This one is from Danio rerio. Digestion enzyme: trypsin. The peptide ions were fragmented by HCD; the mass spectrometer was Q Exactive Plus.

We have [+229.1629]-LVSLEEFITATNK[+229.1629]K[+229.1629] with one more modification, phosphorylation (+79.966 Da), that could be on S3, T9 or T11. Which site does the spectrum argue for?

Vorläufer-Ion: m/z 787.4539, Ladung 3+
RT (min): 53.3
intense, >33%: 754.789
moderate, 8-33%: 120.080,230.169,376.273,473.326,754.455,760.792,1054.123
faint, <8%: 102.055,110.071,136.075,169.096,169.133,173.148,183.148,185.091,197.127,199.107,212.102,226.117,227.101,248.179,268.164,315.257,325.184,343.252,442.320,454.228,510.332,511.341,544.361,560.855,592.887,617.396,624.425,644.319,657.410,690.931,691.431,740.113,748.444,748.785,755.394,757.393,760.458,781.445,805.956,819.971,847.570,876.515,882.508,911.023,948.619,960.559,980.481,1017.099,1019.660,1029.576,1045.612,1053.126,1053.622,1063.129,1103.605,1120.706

What is seen for y6^2 at 560.855, y11^2 at 876.515 and y6 at 1120.706 fits S3 and does not fit T9. The evidence from y6^2 at 560.855, y11^2 at 876.515 and y6 at 1120.706 fits S3 and not T11. [+229.1629]-LVS[+79.9663]LEEFITATNK[+229.1629]K[+229.1629], with S3 as the site.

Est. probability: 0.99
Peak annotations: [(376.273, "y1 +K[+229.1629]"), (847.570, "y3 +NK[+229.1629]"), (948.619, "y4 +T"), (1019.660, "y5 +A"), (510.332, "y5^2"), (1120.706, "y6 +T"), (560.855, "y6^2"), (617.396, "y7^2 +I"), (690.931, "y8^2 +F"), (819.971, "y10^2 +EE"), (876.515, "y11^2 +L"), (343.252, "b1 +[+229.1629]-L"), (442.320, "b2 +V"), (980.481, "b6"), (911.023, "y12-H3PO4^2"), (960.559, "y13-H3PO4^2"), (511.341, "b3-H3PO4"), (624.425, "b4-H3PO4"), (882.508, "b6-H3PO4"), (1029.576, "b7-H3PO4"), (315.257, "a1"), (754.789, "p-H3PO4^3"), (781.445, "p-H2O^3"), (102.055, "E immonium"), (120.080, "F immonium"), (230.169, "tag ion"), (691.431, "y8^2 M+1")]